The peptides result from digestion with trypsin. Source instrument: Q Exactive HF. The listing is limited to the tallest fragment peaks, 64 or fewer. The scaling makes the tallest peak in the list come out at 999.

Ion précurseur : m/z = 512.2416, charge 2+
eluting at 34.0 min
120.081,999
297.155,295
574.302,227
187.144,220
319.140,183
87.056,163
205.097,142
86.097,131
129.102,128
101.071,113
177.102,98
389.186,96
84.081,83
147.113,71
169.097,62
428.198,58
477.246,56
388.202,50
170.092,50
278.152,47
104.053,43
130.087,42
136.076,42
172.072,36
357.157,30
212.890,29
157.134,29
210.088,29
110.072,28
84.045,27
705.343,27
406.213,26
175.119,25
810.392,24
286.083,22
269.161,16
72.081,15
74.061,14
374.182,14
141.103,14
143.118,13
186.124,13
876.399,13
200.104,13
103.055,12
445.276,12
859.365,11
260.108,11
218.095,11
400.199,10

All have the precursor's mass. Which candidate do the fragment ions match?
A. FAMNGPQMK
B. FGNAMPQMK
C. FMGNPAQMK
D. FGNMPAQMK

D, sequence FGNMPAQMK. For the b and y ions, the match counts are 4 for A, 7 for B, 6 for C and 9 for D.

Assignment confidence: 0.99
Peak annotations: 147.11 y1 +K | 278.15 y2 +M | 406.21 y3 +Q | 477.25 y4 +A | 574.30 y5 +P | 705.34 y6 +M | 876.40 y8 +GN | 205.10 b2 +FG | 319.14 b3 +N | 129.10 y1-18 | 130.09 y1-17 | 388.20 y3-18 | 389.19 y3-17 | 859.37 b8-18 | 177.10 a2 | 141.10 internal PA-28 | 169.10 internal PA | 172.07 internal GN | 200.10 internal AQ | 260.11 internal QM | 297.16 internal PAQ | 428.20 internal MPAQ | 84.05 imm Q-17 | 84.08 imm K-17 | 87.06 imm N | 101.07 imm Q | 104.05 imm M | 120.08 imm F